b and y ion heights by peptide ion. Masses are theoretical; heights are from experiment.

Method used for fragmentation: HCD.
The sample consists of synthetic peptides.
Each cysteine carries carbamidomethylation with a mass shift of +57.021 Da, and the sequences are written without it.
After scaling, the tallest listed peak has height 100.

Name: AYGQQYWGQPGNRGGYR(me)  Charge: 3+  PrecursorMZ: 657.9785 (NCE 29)
- 235.108 (15) <b2>
- 292.129 (5) <b3>
- 420.188 (6) <b4>
- 445.733 (28) <y8++>
- 509.762 (7) <y9++>
- 538.273 (56) <y10++>
- 548.246 (4) <b5>
- 631.313 (83) <y11++>
- 711.310 (3) <b6>
- 712.845 (92) <y12++>
- 776.874 (72) <y13++>
- 840.903 (9) <y14++>
- 869.414 (100) <y15++>
- 950.945 (2) <y16++>

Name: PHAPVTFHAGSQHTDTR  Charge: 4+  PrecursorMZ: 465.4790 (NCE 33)
- 175.119 (8) <y1>
- 235.119 (76) <b2>
- 276.167 (100) <y2>
- 306.156 (15) <b3>
- 315.154 (7) <y5++>
- 370.508 (10) <y10+++>
- 391.194 (9) <y3>
- 422.699 (2) <y7++>
- 444.230 (2) <b8++>
- 451.210 (8) <y8++>
- 453.213 (5) <y12+++>
- 486.728 (15) <y9++>
- 492.241 (24) <y4>
- 502.277 (3) <b5>
- 518.587 (6) <y14+++>
- 551.775 (1) <b11++>
- 555.258 (19) <y10++>
- 603.325 (3) <b6>
- 628.792 (5) <y11++>
- 629.300 (16) <y5>
- 679.316 (13) <y12++>
- 728.850 (6) <y13++>
- 750.393 (5) <b7>
- 757.359 (2) <y6>
- 777.376 (7) <y14++>
- 844.391 (2) <y7>
- 901.412 (19) <y8>
- 972.449 (18) <y9>
- 1109.508 (4) <y10>

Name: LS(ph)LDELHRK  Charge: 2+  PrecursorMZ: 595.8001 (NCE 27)
- 147.113 (40) <y1>
- 303.214 (53) <y2>
- 341.703 (32) <y5++>
- 399.217 (28) <y6++>
- 440.273 (73) <y3>
- 455.759 (100) <y7++>
- 539.258 (14) <y8++>
- 553.357 (74) <y4>
- 682.399 (86) <y5>
- 797.426 (89) <y6>
- 910.510 (15) <y7>

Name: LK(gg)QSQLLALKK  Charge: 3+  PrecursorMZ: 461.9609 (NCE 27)
- 147.113 (13) <y1>
- 230.168 (4) <y4++>
- 275.208 (19) <y2>
- 286.164 (9) <b4++>
- 286.710 (18) <y5++>
- 343.252 (12) <y6++>
- 350.193 (20) <b5++>
- 356.229 (12) <b2>
- 388.292 (20) <y3>
- 406.735 (12) <b6++>
- 450.797 (7) <y8++>
- 459.329 (100) <y4>
- 463.277 (3) <b7++>
- 484.288 (16) <b3>
- 514.827 (13) <y9++>
- 571.320 (10) <b4>
- 572.413 (100) <y5>
- 685.497 (48) <y6>
- 699.378 (69) <b5>
- 812.462 (41) <b6>
- 900.588 (2) <y8>
- 996.584 (3) <b8>
- 1028.646 (2) <y9>

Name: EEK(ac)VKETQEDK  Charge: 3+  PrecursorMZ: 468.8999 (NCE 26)
- 147.113 (14) <y1>
- 259.092 (3) <b2>
- 260.124 (2) <y4++>
- 262.140 (26) <y2>
- 310.648 (7) <y5++>
- 391.182 (17) <y3>
- 429.198 (3) <b3>
- 439.217 (100) <y7++>
- 488.751 (73) <y8++>
- 519.241 (20) <y4>
- 573.804 (86) <y9++>
- 620.289 (31) <y5>
- 638.325 (16) <y10++>
- 749.331 (26) <y6>
- 877.426 (5) <y7>